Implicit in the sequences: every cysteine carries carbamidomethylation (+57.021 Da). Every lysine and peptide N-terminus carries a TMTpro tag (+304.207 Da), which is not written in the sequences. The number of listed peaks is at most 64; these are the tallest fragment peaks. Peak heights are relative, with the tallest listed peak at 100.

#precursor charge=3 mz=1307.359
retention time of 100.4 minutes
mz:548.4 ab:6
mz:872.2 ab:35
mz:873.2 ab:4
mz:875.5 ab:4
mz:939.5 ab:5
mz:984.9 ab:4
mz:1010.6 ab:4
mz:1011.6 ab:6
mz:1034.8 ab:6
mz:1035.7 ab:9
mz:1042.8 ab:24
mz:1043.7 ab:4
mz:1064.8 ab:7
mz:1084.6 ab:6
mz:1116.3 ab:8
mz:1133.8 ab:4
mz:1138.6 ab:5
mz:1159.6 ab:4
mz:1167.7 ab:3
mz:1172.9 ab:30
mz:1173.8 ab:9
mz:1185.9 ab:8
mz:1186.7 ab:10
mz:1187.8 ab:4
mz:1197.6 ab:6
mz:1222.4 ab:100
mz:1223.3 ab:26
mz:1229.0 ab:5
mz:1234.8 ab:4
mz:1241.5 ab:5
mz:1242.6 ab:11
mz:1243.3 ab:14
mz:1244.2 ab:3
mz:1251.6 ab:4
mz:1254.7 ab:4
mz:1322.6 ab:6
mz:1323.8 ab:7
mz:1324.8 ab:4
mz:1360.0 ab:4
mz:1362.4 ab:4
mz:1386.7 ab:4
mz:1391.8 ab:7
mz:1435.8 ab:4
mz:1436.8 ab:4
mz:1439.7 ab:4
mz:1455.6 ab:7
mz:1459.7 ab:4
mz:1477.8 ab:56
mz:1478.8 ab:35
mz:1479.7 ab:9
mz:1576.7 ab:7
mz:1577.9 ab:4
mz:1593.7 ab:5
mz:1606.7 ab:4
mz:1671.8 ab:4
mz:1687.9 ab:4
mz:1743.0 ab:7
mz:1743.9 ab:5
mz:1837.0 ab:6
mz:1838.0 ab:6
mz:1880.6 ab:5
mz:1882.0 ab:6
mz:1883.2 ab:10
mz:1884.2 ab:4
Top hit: WDEYGEIIKPEDFLVPELQATEEEK
Assignment confidence: 0.99
Could also be: -
Molecular formula: C161[13C]21H278N32[15N]6O56
Theoretical neutral mass: 3919.0601 Da
Taxon: Homo sapiens
Peak annotations: 872.2 is b9^2 | 939.5 is y5 | 1010.6 is y6 | 1042.8 is b12^2 | 1084.6 is b6 | 1116.3 is b13^2 | 1138.6 is y7 | 1172.9 is b14^2 | 1197.6 is b7 | 1222.4 is b15^2 | 1251.6 is y8 | 1362.4 is y18^2 | 1391.8 is b18^2 | 1477.8 is y10 | 1478.8 is y10 13C | 1576.7 is y11 | 1577.9 is y11 13C | 1743.0 is b9 | 1743.9 is b9 13C | 1837.0 is y13 | 1838.0 is y13 13C

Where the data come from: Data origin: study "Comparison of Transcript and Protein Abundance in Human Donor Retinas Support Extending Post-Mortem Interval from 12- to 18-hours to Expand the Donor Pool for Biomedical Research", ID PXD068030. Species: Homo sapiens. Recorded for this sample: material: retina (macular punch inferior to fovea); mixed in multiplex: post-mortem interval 12 h and 18 h, 7 donors; fraction: high pH fraction 27% acetonitrile. Cleaved with trypsin. The fragmentation method was CID, and the measurements were made on Orbitrap Eclipse. Expect fragment mass errors of up to 0.5 m/z.